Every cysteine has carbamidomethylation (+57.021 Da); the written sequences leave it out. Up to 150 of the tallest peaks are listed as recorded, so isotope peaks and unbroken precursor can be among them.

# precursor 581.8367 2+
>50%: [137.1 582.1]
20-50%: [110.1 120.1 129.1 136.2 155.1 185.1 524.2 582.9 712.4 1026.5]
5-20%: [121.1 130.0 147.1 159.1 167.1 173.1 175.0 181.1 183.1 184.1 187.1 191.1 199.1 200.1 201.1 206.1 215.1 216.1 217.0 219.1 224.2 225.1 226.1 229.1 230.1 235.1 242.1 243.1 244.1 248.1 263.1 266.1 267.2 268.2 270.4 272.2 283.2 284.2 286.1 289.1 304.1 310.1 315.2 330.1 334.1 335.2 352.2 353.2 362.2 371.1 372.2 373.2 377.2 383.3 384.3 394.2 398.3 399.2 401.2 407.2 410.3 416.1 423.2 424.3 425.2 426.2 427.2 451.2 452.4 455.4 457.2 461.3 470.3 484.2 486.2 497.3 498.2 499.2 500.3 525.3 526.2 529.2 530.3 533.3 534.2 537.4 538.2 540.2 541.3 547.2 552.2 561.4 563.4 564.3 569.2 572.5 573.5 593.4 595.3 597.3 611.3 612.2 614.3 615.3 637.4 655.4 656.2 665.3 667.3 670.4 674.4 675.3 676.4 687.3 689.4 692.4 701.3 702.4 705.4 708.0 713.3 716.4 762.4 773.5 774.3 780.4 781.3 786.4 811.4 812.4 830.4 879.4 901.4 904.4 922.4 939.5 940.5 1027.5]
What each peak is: 137.1 = y(1)-18; 155.1 = y(1); 206.1 = b(2)-18; 224.2 = b(2); 266.1 = y(2)-18; 284.2 = y(2); 334.1 = b(3)-18; 352.2 = b(3); 383.3 = y(3); 423.2 = a(4); 451.2 = b(4); 498.2 = y(4); 593.4 = y(5)-18; 611.3 = y(5); 665.3 = b(6); 712.4 = y(6); 713.3 = y(6) 13C; 762.4 = b(7)-18; 780.4 = b(7); 781.3 = b(7) 13C; 811.4 = y(7); 812.4 = y(7) 13C; 879.4 = b(8); 939.5 = y(8); 940.5 = y(8) 13C; 1026.5 = y(9); 1027.5 = y(9) 13C
Rank 1: K(+8)SQVTLDVEK(+8)
ID confidence: firm, 99%
Modifications: a heavy SILAC label on K1 and a heavy SILAC label on K10; Chemical formula: C37[13C]12H87N9[15N]4O18; Monoisotopic mass: 1161.6576 Da; Bonds covered: 9 of 9; Protein match: GRIP and coiled-coil domain-containing protein 1 (GCC1, Q96CN9); Location: 449-458; Neutral mass: 1161.659 Da; Residues the ladder does not order: none

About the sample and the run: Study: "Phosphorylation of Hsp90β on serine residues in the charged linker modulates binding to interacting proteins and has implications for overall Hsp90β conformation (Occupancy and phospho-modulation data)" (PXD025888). Sample species: Homo sapiens. Acquired on Orbitrap Fusion. MS2 resolution: low (0.5 m/z tolerance).